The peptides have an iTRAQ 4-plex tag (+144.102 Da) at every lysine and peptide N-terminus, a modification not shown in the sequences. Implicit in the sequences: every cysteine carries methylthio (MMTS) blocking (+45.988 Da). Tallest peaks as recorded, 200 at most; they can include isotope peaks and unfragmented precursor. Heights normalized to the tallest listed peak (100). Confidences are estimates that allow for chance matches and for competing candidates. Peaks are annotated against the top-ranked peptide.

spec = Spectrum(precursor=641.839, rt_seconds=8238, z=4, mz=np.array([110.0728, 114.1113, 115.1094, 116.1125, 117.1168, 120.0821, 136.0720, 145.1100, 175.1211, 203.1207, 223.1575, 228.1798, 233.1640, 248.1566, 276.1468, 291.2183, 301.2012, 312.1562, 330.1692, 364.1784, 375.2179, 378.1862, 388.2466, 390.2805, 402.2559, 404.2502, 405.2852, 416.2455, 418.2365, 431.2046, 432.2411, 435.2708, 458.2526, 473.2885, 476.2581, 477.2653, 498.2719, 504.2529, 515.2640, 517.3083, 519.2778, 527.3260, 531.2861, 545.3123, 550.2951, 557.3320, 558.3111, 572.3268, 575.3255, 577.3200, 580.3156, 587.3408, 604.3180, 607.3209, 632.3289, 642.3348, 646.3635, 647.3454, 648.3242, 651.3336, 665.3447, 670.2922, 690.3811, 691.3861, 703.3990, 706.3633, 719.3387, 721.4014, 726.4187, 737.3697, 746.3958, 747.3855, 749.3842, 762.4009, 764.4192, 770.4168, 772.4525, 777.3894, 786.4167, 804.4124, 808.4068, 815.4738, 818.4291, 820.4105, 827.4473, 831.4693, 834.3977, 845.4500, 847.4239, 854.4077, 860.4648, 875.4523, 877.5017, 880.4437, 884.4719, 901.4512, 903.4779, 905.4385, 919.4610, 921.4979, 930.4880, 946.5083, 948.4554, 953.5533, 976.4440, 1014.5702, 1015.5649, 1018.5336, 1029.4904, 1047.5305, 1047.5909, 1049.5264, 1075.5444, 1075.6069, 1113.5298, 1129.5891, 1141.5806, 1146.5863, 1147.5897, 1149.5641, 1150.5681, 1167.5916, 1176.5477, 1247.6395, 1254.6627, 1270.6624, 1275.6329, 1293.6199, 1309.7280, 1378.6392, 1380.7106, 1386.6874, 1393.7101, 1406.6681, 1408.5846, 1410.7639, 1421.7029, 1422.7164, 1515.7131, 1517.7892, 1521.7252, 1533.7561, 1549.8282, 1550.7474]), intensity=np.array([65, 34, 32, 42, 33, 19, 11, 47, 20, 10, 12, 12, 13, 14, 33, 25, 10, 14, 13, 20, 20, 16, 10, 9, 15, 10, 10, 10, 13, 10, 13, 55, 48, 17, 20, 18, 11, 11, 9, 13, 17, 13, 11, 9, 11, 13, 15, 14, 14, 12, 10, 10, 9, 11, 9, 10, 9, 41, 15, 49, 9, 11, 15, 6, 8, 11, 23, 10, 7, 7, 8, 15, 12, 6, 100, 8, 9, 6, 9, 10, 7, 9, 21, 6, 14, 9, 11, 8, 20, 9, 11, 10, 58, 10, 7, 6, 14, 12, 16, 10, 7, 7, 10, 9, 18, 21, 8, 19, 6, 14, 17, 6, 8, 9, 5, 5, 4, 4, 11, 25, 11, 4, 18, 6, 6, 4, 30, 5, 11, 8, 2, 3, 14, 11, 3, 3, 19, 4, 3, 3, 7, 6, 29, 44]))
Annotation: y1 175.1211 | y3 435.2708 | y4 550.2951 | y5 651.3336 | y6 764.4192 | y7 877.5017 | y8 1014.5702 | y11 1386.6874 | b1 276.1468 | b2 375.2179 | b3 476.2581 | b4 575.3255 | b5 646.3635 | b7 1047.5909 | b9(2+) 647.3454 | b10 1421.7029 | b11 1550.7474 | y3-NH3 418.2365 | y6-NH3 747.3855 | y7-NH3 860.4648 | b3-H2O 458.2526 | b4-H2O 557.3320 | b9-H2O 1275.6329 | b11-NH3 1533.7561 | a1 248.1566 | internal-AEKM 604.3180 | imm. H 110.0728 | imm. F 120.0821 | tag reporter 114.1113 | tag reporter 115.1094 | tag reporter 116.1125 | tag reporter 117.1168 | y8 isotope 1015.5649 | b10 isotope 1422.7164
Likeliest peptide: MVTVAEKMDQEHILTDFLR
Assignment confidence: 99%
Modified residues: only the fixed ones
Matched intensity: 43%
Backbone bonds with an ion: 16 of 18
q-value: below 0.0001
Protein match: DUF1641 domain-containing protein (DN052_09355, A0A2W1K283)
Residues: 138-156
Taxon: Acidithiobacillus ferrooxidans
Measured neutral mass: 2563.327 Da
Order not shown by the fragments: E6-K7, F17-L18

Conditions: Derived from Acidithiobacillus ferrooxidans ATCC 53993. Sample details: strain: ATCC 53993; material: cells; itraq mix: control (114), adapted to 100 mM CdSO4 (115), 60 min shock in 75 mM CdSO4 (116). Protein digestion was performed with trypsin. What were the spectra measured on? TripleTOF 5600.